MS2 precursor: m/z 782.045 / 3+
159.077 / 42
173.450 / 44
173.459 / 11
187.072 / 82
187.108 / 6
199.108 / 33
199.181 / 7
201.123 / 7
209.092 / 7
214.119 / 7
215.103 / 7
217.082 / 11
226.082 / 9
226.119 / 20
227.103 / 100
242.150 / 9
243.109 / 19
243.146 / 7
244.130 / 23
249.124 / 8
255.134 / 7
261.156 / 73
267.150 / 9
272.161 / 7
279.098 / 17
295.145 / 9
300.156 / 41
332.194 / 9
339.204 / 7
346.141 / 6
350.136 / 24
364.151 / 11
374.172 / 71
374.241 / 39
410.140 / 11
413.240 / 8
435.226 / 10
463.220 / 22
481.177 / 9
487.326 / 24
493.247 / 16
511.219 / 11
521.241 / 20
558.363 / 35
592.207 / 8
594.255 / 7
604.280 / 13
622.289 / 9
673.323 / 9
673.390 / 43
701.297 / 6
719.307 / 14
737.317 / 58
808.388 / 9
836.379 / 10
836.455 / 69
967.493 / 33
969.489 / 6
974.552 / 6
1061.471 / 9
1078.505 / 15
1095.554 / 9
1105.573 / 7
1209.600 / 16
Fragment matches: 261.156 [y2], 374.241 [y3], 487.326 [y4], 558.363 [y5], 673.390 [y6], 836.455 [y7], 967.493 [y8], 1095.554 [y9], 1209.600 [y10], 187.072 [b2], 300.156 [b3], 673.323 [b6], 243.146 [y2-H2O], 244.130 [y2-NH3], 159.077 [a2], 272.161 [a3], 187.108 [internal DV-CO], 199.108 [internal PE-CO], 209.092 [internal PE-H2O], 214.119 [internal VN], 215.103 [internal DV], 217.082 [internal TD], 227.103 [internal PE], 243.109 [internal NQ], 249.124 [internal FT], 267.150 [internal FF-CO], 279.098 [internal YD], 295.145 [internal FF], 346.141 [internal FTD-H2O], 350.136 [internal YDA], 364.151 [internal FTD], 374.172 [internal PEF], 410.140 [internal MYD], 413.240 [internal DALL], 463.220 [internal FTDV], 481.177 [internal MYDA], 511.219 [internal FFTD], 521.241 [internal PEFF], 622.289 [internal PEFFT], 737.317 [internal PEFFTD]
Potential peptides: {"DALPEFFTDVNQMYDALLNK": "99%"}
PTMs: none
Elemental formula: C106H158N24O34S
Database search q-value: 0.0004
Taxon: Fusobacterium nucleatum
Observed mass: 2343.113 Da
Order taken from the database: D1-A2, P4-F6, F7-V10, N19-K20

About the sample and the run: Sampled organism(s): Fusobacterium nucleatum subsp. nucleatum ATCC 23726. Recorded for this sample: strain: ATCC 23726; material: cells; genome: NZ_CP028109.1. Protein digestion was performed with trypsin. These are HCD spectra acquired on Orbitrap Fusion.